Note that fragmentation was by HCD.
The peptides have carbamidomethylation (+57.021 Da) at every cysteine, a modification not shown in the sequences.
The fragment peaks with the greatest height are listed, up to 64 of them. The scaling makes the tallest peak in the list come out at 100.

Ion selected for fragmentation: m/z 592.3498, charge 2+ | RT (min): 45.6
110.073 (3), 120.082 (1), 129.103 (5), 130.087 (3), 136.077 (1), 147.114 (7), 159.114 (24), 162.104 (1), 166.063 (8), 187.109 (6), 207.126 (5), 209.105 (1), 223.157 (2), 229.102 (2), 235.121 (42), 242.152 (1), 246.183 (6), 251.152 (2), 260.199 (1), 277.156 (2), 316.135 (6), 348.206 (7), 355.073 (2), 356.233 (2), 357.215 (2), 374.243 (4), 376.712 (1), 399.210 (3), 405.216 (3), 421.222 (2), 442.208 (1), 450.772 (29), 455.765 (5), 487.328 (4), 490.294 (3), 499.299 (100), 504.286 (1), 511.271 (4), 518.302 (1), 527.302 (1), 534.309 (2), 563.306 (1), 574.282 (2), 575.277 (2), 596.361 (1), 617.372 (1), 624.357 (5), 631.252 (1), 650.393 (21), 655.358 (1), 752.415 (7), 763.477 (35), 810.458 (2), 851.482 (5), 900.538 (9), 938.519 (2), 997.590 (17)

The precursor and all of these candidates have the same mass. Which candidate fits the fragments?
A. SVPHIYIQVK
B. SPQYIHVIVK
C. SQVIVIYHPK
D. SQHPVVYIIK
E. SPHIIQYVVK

SVPHIYIQVK (A).

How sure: 0.99
Assignments: 110.073: imm. H, 129.103: y_1-H2O+, 130.087: y_1-NH3+, 136.077: imm. Y, 147.114: y_1+, 159.114: a_2+, 187.109: b_2+, 207.126: int. PH-CO, 223.157: int. HI-CO, 235.121: int. PH, 242.152: int. IQ, 246.183: y_2+, 251.152: int. HI, 277.156: int. IY, 348.206: int. PHI, 356.233: y_3-H2O+, 357.215: y_3-NH3+, 374.243: y_3+, 405.216: int. YIQ, 421.222: b_4+, 450.772: y_7++, 487.328: y_4+, 499.299: y_8++, 504.286: int. YIQV, 511.271: int. PHIY, 518.302: int. IYIQ, 527.302: int. HIYI, 534.309: b_5+, 624.357: int. PHIYI, 650.393: y_5+, 752.415: int. PHIYIQ, 763.477: y_6+, 810.458: b_7+, 900.538: y_7+, 938.519: b_8+, 997.590: y_8+